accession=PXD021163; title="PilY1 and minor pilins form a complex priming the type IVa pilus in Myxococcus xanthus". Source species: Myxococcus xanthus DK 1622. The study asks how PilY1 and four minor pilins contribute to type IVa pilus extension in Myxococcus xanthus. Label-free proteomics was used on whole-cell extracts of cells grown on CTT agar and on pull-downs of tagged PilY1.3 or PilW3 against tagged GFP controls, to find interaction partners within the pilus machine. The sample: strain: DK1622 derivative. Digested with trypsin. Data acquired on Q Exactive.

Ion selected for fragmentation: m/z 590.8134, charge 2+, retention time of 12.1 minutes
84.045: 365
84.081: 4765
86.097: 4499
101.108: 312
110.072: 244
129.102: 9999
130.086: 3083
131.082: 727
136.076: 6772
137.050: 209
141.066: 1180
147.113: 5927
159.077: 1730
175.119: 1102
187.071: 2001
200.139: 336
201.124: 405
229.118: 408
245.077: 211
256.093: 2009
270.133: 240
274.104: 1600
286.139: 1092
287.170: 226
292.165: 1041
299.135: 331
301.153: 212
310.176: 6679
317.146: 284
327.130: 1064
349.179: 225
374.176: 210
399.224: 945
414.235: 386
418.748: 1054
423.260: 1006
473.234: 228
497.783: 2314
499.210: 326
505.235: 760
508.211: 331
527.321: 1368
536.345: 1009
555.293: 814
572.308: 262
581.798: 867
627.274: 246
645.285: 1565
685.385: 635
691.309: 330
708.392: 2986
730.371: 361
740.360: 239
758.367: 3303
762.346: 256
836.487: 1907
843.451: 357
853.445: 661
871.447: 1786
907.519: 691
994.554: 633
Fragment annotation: 147.113 y1, 310.176 y2, 423.260 y3, 536.345 y4, 708.392 y6, 836.487 y7, 418.748 y7(2+), 907.519 y8, 994.554 y9, 497.783 y9(2+), 555.293 y10(2+), 187.071 b2, 274.104 b3, 473.234 b5, 645.285 b7, 758.367 b8, 871.447 b9, 129.102 y1-H2O, 130.086 y1-NH3, 292.165 y2-H2O, 256.093 b3-H2O, 327.130 b4-H2O, 627.274 b7-H2O, 740.360 b8-H2O, 853.445 b9-H2O, 159.077 a2, 730.371 a8, 843.451 a9, 200.139 int AK, 201.124 int DI-CO, 229.118 int DI, 286.139 int GDI, 287.170 int SAK, 399.224 int GDII, 414.235 int KGDI, 84.081 immonium K-NH3, 86.097 immonium L/I, 101.108 immonium K, 136.076 immonium Y
Ranked matches:
- ADSAKGDIIYK [0.99]
Explained intensity: 88%
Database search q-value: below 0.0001
Protein: Antifreeze protein (MXAN_5582, Q1D0V2)
Location: 19-29
Organism: Myxococcus xanthus
Order not fixed by the main ion series: G6-D7